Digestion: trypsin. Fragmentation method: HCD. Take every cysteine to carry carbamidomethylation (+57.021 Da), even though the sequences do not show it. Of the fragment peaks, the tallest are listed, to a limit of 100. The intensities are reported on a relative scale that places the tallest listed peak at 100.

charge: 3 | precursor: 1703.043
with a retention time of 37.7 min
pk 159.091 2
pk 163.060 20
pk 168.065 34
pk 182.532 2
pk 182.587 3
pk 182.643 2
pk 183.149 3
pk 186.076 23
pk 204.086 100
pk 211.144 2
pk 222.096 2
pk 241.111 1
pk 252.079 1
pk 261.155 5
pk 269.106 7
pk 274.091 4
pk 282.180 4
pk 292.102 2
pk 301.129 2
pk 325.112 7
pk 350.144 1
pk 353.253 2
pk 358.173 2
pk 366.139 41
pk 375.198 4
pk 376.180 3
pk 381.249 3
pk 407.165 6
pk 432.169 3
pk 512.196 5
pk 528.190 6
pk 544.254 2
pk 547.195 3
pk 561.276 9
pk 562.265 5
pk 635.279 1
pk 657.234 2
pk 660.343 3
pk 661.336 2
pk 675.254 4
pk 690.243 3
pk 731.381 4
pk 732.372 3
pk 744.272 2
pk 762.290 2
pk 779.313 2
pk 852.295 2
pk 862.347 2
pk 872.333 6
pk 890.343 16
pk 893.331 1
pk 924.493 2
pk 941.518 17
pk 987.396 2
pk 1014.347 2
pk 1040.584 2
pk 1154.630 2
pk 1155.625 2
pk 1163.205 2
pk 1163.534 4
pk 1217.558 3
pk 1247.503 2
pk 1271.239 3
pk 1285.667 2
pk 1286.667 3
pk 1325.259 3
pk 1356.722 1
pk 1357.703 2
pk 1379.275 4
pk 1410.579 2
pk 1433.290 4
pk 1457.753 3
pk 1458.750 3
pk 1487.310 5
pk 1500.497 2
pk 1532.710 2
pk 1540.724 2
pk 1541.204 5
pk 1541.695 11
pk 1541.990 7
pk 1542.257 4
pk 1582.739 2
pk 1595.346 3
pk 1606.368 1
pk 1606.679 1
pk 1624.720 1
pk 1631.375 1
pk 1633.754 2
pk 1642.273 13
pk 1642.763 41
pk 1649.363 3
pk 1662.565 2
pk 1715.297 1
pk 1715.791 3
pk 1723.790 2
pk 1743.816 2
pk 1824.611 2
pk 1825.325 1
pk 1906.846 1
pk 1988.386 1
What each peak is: y(3)+ (261.155), y(4)+ (375.198), y(5)+ (561.276), y(6)+ (660.343), y(7)+ (731.381), y(9)+ (941.518), y(10)+ (1040.584), y(11)+ (1154.630), y(12)+ (1285.667), y(14)+ (1457.753), b(2)+ (269.106), b(3)+ (432.169), b(4)+ (547.195), b(5)+ (675.254), b(6)+ (762.290), b(7)+ (890.343), b(8)+ (987.396), b(10)+ (1247.503), b(11)+ (1410.579), y(4)-NH3+ (358.173), y(5)-NH3+ (544.254), y(9)-NH3+ (924.493), b(6)-H2O+ (744.272), b(7)-H2O+ (872.333), a(2)+ (241.111), a(7)+ (862.347), ox HexNAc-2H2O (168.065), ox HexNAc-H2O (186.076), ox HexNAc (204.086), ox HexHexNAc (366.139), ox Hex2HexNAc (528.190), Y0++ (1540.724), Y1++ (1642.273), int PI-CO (183.149), int PI (211.144), int PIA (282.180), int HY (301.129), int VPIA (381.249), int PPYYN (635.279), immonium W (159.091), y(11)+ isotope (1155.625), y(12)+ isotope (1286.667), y(14)+ isotope (1458.750), Y1++ isotope (1642.763)
Rank 1: MHYDQSQPPYYNVTAMNVPIAVWNGGK with an N-glycan of about 2027 Da, composition not settled 0.90